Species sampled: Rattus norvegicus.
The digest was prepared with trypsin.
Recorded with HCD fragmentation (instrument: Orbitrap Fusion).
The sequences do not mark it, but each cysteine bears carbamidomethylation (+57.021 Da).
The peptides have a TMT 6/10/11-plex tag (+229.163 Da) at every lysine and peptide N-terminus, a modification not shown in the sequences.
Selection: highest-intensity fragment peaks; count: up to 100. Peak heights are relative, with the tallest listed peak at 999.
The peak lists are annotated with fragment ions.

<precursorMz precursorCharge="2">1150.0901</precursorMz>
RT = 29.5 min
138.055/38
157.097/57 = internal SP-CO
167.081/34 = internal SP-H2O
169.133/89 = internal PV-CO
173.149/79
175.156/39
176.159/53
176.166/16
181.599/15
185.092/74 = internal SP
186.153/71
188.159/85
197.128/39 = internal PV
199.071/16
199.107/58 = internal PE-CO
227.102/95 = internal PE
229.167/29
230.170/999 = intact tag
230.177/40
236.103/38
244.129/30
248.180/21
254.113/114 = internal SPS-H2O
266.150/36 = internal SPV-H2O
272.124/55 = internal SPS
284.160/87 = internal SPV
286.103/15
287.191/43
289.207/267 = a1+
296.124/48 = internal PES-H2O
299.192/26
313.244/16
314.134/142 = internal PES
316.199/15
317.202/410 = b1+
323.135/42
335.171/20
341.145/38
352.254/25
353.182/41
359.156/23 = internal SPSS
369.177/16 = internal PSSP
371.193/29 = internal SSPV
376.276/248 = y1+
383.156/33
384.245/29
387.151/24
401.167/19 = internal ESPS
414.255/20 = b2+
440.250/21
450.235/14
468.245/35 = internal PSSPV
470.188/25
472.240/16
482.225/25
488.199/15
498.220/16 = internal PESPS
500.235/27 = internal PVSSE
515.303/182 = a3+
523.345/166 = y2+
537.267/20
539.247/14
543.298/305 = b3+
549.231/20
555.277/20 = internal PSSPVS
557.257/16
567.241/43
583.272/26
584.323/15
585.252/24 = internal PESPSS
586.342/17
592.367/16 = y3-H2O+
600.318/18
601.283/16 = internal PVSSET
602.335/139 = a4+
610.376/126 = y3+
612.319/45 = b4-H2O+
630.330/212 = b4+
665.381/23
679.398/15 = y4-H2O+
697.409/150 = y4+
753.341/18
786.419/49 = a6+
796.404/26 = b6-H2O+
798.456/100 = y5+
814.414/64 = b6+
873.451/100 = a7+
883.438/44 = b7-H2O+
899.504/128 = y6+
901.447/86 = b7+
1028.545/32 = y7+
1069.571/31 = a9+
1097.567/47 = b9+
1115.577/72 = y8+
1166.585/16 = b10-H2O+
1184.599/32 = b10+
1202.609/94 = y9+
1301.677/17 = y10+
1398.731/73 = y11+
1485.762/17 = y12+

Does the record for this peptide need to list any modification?
The answer is no.

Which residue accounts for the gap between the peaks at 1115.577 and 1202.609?
Gap 87.032: serine (S), residue mass 87.032.

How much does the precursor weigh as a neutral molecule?
The value is 2298.166 Da, the product of (m/z − 1.00728) and 2.

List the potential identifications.
SPESPSSPVSSETTSSFK (confident, 99%)